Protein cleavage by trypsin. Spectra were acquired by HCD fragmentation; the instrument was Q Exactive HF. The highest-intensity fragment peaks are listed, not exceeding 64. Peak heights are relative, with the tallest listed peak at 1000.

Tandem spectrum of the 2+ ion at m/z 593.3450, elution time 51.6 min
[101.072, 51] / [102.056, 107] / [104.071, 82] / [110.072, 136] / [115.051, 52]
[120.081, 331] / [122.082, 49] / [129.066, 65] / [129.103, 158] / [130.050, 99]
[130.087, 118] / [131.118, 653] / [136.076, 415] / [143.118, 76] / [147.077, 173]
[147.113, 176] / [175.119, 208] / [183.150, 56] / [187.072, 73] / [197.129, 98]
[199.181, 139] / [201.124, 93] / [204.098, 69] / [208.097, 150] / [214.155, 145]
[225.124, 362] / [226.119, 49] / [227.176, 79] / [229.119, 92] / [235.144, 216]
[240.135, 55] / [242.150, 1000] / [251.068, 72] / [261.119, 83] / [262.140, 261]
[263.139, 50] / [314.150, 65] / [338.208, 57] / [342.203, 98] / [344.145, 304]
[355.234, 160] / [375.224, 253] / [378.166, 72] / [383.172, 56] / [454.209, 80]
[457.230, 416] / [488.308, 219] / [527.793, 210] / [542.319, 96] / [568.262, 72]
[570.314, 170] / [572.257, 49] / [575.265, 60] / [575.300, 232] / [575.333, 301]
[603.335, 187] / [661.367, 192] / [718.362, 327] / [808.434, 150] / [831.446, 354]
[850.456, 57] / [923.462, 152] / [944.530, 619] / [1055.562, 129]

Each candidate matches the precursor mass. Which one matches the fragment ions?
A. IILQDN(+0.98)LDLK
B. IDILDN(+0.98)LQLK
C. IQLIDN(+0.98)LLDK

C
b and y ions matched in the spectrum: 6 for A, 4 for B and 10 for C.

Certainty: confident
Interpreted peaks:
mz,ion
101.07,imm Q
129.10,y1-H2O
130.09,y1-NH3
147.11,y1
199.18,int LI-CO
201.12,int ID-CO
214.16,a2
225.12,b2-NH3
227.18,int LI
229.12,int ID
242.15,b2
262.14,y2
338.21,b3-NH3
342.20,int LID
344.15,int IDN(+0.98)
355.23,b3
375.22,y3
457.23,int LIDN(+0.98)
488.31,y4
527.79,y9-H2O++
603.34,y5
718.36,y6
831.45,y7
944.53,y8
1055.56,y9-NH3